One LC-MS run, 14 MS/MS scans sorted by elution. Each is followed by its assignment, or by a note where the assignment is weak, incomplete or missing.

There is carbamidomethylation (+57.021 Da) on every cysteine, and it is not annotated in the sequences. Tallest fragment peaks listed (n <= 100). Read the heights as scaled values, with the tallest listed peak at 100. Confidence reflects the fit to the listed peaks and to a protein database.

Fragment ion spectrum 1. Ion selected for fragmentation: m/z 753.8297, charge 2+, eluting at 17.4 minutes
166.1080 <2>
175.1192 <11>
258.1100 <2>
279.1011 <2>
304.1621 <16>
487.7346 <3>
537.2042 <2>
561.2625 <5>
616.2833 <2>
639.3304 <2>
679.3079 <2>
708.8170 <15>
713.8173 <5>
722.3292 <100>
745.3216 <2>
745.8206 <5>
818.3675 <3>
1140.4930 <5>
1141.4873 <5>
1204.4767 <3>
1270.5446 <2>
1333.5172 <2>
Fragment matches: none
Peptide: no peptide assigned
Neutral mass: 1505.645 Da

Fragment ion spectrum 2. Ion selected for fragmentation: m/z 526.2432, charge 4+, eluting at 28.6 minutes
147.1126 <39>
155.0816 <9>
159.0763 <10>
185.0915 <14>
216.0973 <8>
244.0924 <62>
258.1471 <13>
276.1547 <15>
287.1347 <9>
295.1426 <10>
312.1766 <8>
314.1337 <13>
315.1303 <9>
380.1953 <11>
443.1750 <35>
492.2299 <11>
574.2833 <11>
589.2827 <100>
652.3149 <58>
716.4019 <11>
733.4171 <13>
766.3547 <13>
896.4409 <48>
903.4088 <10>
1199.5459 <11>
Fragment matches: y1 +K (147.11); y2 +E (276.15); y4 +SE (492.23); y5 +P (589.28); y5^2 (295.14); y9 (903.41); b3 +AGD (244.09); b4 +A (315.13); b12 (1199.55); y2-H2O (258.15); a3 (216.10); a4 (287.13); internal PS (185.09); internal PSE (314.13); internal PSEE (443.18)
Peptide: AGDAPSEEKKGEGDAAPSEEK, 90%
Mass error: -0.5 ppm; Cleavages seen: 7 of 20; Organism: Mus musculus; Neutral mass: 2100.944 Da

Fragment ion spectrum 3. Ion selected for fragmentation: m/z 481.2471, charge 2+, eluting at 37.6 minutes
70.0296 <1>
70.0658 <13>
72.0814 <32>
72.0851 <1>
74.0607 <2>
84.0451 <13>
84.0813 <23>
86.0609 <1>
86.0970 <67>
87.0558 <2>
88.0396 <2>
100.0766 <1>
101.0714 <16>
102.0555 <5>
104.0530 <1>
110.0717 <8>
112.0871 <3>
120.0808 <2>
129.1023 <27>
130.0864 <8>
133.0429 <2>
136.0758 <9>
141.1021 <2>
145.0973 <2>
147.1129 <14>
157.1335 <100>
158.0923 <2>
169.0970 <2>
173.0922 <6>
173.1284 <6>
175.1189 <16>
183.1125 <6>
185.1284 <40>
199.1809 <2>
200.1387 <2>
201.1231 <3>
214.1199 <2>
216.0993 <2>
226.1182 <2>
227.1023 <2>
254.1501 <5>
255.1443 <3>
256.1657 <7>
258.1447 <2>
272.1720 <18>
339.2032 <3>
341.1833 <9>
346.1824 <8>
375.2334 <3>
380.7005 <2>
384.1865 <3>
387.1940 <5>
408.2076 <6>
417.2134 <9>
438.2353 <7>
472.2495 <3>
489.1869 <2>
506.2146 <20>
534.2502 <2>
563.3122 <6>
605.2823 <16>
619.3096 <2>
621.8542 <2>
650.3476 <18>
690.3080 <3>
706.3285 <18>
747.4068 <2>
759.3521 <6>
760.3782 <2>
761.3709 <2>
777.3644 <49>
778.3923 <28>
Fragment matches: y1 +R (175.12); y3 +GN (346.18); y4 +C (506.21); y5 +V (605.28); y6 +T (706.33); y7 +A (777.36); b2 +AI (185.13); b3 +A (256.17); y1-NH3 (158.09); y4-NH3 (489.19); y7-H2O (759.35); b4-H2O (339.20); a2 (157.13); internal AT-CO (145.10); internal AT (173.09); internal TV-CO (173.13); internal TV-H2O (183.11); internal TV (201.12); V immonium (72.08); T immonium (74.06); L/I immonium (86.10); N immonium (87.06); R-NH3 immonium (112.09); C(cam) immonium (133.04)
Peptide: AIATVCGNR, 99%
Mass error: -1.5 ppm; Cleavages seen: 6 of 8; Organism: Mus musculus; Neutral mass: 960.480 Da

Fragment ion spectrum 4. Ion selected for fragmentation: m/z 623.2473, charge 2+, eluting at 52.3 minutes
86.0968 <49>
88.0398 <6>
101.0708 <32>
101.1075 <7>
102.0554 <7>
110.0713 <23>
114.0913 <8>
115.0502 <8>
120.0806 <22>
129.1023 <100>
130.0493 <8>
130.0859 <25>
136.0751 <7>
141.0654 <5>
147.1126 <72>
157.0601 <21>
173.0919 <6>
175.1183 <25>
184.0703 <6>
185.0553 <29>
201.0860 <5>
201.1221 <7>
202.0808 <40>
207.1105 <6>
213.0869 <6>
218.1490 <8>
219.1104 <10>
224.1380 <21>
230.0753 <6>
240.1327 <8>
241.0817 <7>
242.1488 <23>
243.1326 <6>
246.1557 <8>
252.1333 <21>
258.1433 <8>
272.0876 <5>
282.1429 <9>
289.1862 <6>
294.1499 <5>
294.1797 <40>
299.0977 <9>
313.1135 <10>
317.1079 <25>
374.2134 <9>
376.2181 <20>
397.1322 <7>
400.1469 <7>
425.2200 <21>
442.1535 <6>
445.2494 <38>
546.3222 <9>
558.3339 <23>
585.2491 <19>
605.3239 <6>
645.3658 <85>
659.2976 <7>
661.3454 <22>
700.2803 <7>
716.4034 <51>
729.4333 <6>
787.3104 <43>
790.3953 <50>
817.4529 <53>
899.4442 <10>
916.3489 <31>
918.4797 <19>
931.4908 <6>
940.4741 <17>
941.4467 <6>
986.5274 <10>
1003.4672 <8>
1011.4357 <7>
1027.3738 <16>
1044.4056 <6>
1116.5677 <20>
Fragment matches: y1 +K (147.11); y2 +F (294.18); y3 +M (425.22); y4 +C (585.25); y5 +D (700.28); y6 +S (787.31); y7 +E (916.35); y8 +Q (1044.41); b2 +SN (202.08); y1-H2O (129.10); y1-NH3 (130.09); y8-NH3 (1027.37); b2-H2O (184.07); b2-NH3 (185.06); b3-NH3 (313.11); b4-NH3 (442.15); D immonium (88.04); Q immonium (101.07); K immonium (101.11); E immonium (102.06); F immonium (120.08)
Peptide: SNQESDCMFK, 99%
Mass error: -0.1 ppm; Cleavages seen: 8 of 9; Organism: Mus musculus; Neutral mass: 1244.480 Da

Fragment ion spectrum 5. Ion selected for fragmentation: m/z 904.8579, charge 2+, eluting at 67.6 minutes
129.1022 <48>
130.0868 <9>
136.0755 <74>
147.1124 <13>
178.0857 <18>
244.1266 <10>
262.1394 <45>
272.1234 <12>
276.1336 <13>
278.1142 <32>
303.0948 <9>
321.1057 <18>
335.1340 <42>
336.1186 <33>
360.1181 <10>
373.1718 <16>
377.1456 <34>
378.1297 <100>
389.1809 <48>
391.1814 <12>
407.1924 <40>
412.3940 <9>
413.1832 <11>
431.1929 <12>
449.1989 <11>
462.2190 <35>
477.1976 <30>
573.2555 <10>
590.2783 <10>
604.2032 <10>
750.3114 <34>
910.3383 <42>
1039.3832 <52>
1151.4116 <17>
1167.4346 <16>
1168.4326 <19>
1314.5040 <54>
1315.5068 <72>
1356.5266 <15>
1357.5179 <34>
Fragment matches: none
Peptide: no confident match
Neutral mass: 1807.701 Da

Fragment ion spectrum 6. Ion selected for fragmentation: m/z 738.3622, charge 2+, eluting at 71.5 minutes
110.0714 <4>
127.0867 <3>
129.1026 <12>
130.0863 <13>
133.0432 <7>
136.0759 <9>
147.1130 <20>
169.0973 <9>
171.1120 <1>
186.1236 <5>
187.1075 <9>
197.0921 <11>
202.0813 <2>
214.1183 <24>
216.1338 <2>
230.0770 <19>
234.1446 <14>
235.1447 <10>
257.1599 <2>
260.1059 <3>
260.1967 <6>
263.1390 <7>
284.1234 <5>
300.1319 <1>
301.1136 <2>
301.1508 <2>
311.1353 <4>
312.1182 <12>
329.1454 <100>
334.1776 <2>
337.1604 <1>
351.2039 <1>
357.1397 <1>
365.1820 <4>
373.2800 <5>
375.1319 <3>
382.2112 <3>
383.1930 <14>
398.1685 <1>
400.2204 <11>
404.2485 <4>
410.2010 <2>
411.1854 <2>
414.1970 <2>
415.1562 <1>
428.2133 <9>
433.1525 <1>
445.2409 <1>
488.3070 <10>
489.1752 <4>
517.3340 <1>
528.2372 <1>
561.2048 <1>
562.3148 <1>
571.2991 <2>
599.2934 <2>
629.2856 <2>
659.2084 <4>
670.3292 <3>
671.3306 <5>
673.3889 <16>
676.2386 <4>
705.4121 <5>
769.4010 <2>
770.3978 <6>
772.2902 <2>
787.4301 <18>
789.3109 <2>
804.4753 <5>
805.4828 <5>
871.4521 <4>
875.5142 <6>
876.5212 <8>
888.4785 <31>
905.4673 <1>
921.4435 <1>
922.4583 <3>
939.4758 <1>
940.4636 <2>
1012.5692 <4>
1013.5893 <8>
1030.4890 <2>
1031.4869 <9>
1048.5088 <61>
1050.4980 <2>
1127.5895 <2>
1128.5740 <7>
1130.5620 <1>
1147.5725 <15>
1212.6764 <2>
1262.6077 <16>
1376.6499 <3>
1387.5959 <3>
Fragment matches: y1 +K (147.11); y2 +I (260.20); y3 +L (373.28); y4 +D (488.31); y6 +GQ (673.39); y7 +N (787.43); y8 +T (888.48); y9 +C (1048.51); y10 +V (1147.57); y11 +D (1262.61); y12 +N (1376.65); b2 +VN (214.12); b3 +D (329.15); b4 +V (428.21); y1-H2O (129.10); y1-NH3 (130.09); y7-NH3 (770.40); y8-NH3 (871.45); y9-H2O (1030.49); y9-NH3 (1031.49); b2-NH3 (197.09); b3-H2O (311.14); b3-NH3 (312.12); b4-H2O (410.20); b4-NH3 (411.19); a2 (186.12); a3 (301.15); a4 (400.22); internal ND-CO (202.08); internal ND (230.08); internal VC (260.11); internal NGQ (300.13); internal GQD (301.11); internal DVC (375.13); internal GQDL (414.20); internal NGQD (415.16); internal CTNG (433.15); internal NDVC (489.18); C(cam) immonium (133.04)
Peptide: VNDVCTNGQDLIK, 99%
Mass error: +0.8 ppm; Cleavages seen: 11 of 12; Organism: Mus musculus; Neutral mass: 1474.710 Da

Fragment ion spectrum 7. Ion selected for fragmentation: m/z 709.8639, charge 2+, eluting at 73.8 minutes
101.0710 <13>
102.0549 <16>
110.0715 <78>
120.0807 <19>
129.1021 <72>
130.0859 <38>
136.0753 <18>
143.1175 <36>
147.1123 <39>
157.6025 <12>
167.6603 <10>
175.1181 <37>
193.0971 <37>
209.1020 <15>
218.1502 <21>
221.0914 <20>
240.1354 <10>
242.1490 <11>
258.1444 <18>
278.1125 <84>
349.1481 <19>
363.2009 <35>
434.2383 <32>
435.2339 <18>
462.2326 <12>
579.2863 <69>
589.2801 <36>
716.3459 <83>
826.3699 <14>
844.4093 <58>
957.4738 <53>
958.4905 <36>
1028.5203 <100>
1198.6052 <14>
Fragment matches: y1 +R (175.12); y3 +PY (435.23); y5 +GS (579.29); y6 +H (716.35); y7 +Q (844.41); y9 +AL (1028.52); b2 +GY (221.09); b3 +G (278.11); b5 +IA (462.23); a2 (193.10); a5 (434.24); internal LQ (242.15); Q immonium (101.07); H immonium (110.07); Y immonium (136.08)
Peptide: GYGIALQHGSPYR, 99%
Mass error: +2.1 ppm; Cleavages seen: 9 of 12; Neutral mass: 1417.713 Da

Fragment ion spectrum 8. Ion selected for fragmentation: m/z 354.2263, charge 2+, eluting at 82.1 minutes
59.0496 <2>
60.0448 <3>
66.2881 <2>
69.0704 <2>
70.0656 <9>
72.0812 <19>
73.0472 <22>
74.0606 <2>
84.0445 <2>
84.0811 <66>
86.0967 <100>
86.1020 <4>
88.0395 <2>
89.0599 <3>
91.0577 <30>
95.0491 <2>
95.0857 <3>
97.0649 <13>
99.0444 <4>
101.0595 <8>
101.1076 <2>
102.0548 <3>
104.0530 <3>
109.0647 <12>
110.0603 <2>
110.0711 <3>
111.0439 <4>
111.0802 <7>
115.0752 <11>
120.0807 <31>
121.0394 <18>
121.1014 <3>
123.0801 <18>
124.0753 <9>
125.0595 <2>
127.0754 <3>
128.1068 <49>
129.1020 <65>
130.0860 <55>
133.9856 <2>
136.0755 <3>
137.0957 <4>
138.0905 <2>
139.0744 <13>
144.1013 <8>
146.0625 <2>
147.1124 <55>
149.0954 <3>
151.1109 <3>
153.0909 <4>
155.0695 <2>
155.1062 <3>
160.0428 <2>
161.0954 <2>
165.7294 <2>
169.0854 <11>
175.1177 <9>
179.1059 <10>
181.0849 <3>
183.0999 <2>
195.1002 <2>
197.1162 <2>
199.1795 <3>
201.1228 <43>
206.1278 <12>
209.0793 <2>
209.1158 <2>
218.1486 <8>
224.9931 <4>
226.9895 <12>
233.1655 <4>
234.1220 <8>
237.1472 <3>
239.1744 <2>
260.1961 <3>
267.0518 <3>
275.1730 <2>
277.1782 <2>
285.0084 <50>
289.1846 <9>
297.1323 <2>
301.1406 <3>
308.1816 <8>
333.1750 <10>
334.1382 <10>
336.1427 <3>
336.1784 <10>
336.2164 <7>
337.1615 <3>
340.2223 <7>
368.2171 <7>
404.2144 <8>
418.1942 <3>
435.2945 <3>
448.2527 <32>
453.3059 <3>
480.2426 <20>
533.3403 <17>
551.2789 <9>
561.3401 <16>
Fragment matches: none
Peptide: unidentified
Neutral mass: 706.438 Da

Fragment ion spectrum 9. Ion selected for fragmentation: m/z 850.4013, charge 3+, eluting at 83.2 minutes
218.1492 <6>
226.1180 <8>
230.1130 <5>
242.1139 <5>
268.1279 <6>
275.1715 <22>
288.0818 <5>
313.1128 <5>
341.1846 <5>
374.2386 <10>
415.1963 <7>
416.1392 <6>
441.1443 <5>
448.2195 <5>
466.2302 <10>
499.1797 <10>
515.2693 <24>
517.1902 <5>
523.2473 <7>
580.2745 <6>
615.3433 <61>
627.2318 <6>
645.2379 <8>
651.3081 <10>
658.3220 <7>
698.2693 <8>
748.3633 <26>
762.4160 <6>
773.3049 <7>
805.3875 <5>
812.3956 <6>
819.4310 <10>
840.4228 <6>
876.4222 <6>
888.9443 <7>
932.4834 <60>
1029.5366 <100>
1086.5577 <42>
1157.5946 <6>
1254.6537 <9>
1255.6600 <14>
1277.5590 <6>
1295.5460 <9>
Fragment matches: none
Peptide: no peptide assigned
Neutral mass: 2548.182 Da

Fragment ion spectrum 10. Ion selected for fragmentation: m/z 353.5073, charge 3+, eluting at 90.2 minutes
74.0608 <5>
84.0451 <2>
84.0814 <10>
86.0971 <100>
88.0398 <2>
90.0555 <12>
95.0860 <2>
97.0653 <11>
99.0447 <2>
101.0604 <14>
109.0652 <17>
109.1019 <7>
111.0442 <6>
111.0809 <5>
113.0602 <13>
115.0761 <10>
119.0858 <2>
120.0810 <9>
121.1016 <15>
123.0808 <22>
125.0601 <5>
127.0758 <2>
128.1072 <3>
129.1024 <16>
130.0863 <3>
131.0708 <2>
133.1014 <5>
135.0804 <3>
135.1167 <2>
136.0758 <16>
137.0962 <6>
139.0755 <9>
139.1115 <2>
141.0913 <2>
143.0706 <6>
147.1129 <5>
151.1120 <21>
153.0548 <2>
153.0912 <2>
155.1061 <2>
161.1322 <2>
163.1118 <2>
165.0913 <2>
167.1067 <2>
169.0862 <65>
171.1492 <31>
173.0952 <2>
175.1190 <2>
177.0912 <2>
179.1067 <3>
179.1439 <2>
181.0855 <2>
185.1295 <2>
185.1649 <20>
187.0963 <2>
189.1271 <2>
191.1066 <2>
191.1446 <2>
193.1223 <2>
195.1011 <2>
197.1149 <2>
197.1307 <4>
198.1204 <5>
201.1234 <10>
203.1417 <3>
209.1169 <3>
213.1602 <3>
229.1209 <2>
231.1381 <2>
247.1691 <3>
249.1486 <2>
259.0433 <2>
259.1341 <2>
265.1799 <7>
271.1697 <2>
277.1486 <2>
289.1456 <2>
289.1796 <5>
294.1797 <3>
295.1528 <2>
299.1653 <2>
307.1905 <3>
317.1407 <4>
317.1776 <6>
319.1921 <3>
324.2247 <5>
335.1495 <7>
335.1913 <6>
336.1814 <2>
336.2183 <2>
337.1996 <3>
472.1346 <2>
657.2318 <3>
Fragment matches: none
Peptide: no reliable match
Neutral mass: 1057.500 Da

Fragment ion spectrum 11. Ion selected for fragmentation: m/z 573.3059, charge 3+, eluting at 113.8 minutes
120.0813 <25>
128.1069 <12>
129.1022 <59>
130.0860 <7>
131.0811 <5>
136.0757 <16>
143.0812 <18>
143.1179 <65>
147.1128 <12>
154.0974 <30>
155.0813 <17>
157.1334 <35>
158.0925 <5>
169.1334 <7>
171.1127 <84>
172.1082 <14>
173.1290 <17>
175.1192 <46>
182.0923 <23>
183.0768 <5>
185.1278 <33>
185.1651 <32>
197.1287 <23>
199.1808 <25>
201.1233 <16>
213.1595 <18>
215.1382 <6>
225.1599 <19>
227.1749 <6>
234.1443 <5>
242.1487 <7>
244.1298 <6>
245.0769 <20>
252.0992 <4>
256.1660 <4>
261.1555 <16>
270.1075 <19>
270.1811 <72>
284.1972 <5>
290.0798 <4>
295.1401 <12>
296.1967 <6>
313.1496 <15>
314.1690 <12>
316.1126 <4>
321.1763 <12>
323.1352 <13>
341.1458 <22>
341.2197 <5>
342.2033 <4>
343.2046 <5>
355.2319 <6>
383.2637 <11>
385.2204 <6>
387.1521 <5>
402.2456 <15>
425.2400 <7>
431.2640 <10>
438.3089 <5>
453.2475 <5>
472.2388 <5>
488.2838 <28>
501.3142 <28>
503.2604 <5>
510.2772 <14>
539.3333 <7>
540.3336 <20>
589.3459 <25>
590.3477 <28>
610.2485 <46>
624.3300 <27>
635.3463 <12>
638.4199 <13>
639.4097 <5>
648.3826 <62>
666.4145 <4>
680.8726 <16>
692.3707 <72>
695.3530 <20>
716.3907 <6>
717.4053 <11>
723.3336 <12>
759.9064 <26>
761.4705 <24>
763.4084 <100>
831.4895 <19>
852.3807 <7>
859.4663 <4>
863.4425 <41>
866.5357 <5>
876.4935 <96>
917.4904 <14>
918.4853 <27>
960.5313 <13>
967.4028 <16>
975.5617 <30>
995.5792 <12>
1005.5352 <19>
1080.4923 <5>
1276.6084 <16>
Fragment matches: y1 +K (147.11); y2 +S (234.14); y3 +S (321.18); y5 +CE (610.25); y6 +I (723.33); y7 +E (852.38); y8 +D (967.40); y9 +L (1080.49); y11 +PV (1276.61); b2 +VT (201.12); b5^2 +LKP (270.18); b6 +V (638.42); b8 +LD (866.54); b9 +E (995.58); y1-H2O (129.10); y1-NH3 (130.09); b3-H2O (296.20); a2 (173.13)
Peptide: VTLKPVLDEICESSK, 90%
Mass error: -0.5 ppm; Cleavages seen: 11 of 14; Organism: Mus musculus; Neutral mass: 1716.896 Da
Looks chimeric with: AVVLAGFGGLNK/2 at m/z 573.34, with b2 (171.11); y2 (261.16); b4 (383.26); y4 (431.26); y5 (488.28); y6 (635.35); y7 (692.37); y8 (763.41); y9 (876.49); y10 (975.56)

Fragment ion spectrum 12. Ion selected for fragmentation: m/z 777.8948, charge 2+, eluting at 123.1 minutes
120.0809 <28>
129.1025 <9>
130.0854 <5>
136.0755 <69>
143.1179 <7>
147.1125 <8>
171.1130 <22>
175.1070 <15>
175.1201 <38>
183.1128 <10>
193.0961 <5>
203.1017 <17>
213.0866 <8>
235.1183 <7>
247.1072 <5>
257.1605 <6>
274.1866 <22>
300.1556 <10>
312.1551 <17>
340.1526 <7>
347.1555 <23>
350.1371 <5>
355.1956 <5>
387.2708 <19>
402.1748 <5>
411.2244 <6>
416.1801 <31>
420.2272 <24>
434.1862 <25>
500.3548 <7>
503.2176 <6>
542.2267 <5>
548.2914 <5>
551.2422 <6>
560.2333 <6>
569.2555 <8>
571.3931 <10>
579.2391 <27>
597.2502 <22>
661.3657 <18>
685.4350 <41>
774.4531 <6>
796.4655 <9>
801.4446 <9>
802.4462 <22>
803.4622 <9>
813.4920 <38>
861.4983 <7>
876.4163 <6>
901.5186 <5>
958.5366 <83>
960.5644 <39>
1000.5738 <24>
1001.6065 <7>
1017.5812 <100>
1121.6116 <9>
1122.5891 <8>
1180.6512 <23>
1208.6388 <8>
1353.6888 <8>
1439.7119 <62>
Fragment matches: none
Peptide: unidentified
Neutral mass: 1553.775 Da

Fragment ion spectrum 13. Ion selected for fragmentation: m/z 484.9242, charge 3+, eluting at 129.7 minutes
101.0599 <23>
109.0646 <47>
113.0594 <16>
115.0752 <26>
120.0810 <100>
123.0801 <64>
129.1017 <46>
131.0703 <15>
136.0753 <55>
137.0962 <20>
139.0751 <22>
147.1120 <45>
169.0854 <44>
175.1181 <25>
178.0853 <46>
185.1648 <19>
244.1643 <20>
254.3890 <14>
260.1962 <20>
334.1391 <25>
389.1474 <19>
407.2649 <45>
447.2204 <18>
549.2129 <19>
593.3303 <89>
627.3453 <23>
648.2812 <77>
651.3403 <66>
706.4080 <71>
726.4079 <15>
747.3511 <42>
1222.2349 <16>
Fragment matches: y1 +K (147.11); y2 +L (260.20); y3 +F (407.26); y5 +GE (593.33); y6 +L (706.41); b4 (549.21); b5 +V (648.28); b6 +V (747.35); y1-H2O (129.10); internal GEF (334.14); internal CEV (389.15); internal LGEF (447.22); F immonium (120.08)
Peptide: KMCEVVLGEFLK, 99%
Mass error: -0.6 ppm; Cleavages seen: 7 of 11; Organism: Mus musculus; Neutral mass: 1451.751 Da

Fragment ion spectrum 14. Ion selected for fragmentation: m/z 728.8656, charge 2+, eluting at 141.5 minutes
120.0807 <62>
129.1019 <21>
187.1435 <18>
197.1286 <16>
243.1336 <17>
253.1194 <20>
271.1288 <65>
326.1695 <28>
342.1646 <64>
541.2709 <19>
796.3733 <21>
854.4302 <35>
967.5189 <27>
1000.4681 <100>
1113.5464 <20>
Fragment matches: y6 (796.37); y8 +GF (1000.47); y9 +L (1113.55); b3-H2O (326.17); F immonium (120.08)
Peptide: ETLLGFNMVNYR, 90%
Mass error: -1.0 ppm; Cleavages seen: 3 of 11; Organism: Mus musculus; Neutral mass: 1455.717 Da

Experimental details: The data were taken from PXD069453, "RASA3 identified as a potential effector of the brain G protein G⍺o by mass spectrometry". The specimen is from Mus musculus. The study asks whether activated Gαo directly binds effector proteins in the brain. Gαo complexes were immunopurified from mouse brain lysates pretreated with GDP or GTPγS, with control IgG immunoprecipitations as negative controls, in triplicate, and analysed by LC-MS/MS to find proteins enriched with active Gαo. Sample details: material: whole brain lysate immunoprecipitate; treatment: anti-Gαo IP, GTPγS; dose: 100 µM nucleotide; extract: gel plug in-gel tryptic digest. Protein cleavage by trypsin. Instrument = Q Exactive Plus.